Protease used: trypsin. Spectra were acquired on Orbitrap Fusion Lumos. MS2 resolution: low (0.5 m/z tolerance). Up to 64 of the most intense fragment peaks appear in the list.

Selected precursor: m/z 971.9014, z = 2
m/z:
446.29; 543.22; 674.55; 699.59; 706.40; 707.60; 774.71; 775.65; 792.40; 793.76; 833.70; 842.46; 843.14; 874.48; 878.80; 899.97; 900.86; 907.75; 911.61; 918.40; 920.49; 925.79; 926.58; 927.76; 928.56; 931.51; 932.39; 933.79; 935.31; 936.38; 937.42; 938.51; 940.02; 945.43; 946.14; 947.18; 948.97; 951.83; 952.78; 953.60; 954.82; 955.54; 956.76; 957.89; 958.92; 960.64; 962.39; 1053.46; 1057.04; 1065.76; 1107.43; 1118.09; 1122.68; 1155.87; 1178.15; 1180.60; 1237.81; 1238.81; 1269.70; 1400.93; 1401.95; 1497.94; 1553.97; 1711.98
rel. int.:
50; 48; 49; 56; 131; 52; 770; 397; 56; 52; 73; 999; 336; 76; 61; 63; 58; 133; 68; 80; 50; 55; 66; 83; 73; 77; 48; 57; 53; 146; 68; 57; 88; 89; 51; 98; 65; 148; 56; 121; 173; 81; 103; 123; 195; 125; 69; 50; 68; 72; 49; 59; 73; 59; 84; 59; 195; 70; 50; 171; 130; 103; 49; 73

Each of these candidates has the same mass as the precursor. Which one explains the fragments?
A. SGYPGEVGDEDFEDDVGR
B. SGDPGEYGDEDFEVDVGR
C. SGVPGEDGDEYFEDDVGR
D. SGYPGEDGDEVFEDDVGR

B. The number of matched b and y ions is 6 for A, 18 for B, 6 for C and 11 for D.

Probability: 99%
Annotation: [(446.29, "y4+"), (674.55, "y6+"), (936.38, "y8+"), (1065.76, "y9+"), (1180.60, "y10+"), (1237.81, "y11+"), (1400.93, "y12+"), (842.46, "y15++"), (706.40, "b7+"), (1122.68, "b11+"), (1269.70, "b12+"), (1497.94, "b14+"), (1711.98, "b16+"), (707.60, "b7+ iso1"), (937.42, "y8+ iso1"), (1238.81, "y11+ iso1"), (1401.95, "y12+ iso1")]